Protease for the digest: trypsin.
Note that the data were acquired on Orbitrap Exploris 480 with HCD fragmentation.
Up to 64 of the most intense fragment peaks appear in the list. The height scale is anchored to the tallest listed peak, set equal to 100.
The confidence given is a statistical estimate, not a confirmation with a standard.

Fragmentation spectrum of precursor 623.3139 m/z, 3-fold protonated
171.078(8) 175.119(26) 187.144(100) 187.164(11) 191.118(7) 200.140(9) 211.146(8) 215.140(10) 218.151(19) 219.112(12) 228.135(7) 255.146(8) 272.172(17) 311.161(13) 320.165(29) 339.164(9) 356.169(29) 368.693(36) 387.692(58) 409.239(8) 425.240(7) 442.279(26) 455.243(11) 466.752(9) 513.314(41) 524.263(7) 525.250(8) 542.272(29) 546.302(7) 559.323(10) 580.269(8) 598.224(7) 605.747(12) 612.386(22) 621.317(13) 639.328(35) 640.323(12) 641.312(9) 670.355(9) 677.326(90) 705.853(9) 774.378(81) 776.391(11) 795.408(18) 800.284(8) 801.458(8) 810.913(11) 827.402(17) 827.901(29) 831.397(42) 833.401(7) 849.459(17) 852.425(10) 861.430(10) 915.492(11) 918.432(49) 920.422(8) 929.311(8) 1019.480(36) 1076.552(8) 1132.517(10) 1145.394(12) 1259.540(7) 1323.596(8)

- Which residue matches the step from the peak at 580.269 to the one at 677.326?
  Gap 97.057: proline (P), residue mass 97.053.

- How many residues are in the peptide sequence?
  17 residues in total.

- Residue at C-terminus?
  Residue: arginine (R).

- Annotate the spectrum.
  175.119 [y1] | 580.269 [y4] | 677.326 [y5] | 339.164 [y5^2] | 774.378 [y6] | 387.692 [y6^2] | 831.397 [y7] | 918.432 [y8] | 1019.480 [y9] | 219.112 [b2] | 356.169 [b3] | 455.243 [b4] | 542.272 [b5] | 639.328 [b6] | 320.165 [b6^2] | 368.693 [b7^2] | 849.459 [b8] | 425.240 [b8^2] | 524.263 [b5-H2O] | 621.317 [b6-H2O] | 311.161 [b6-H2O^2] | 466.752 [b9-H2O^2] | 1076.552 [b11-H2O] | 191.118 [a2] | 187.144 [int LT-CO] | 211.146 [int PL] | 215.140 [int LT]

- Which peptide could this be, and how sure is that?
  AFHVSPPLTSGPPEFER, 0.99

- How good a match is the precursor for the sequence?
  Computed m/z 623.3161, giving -3.5 ppm error.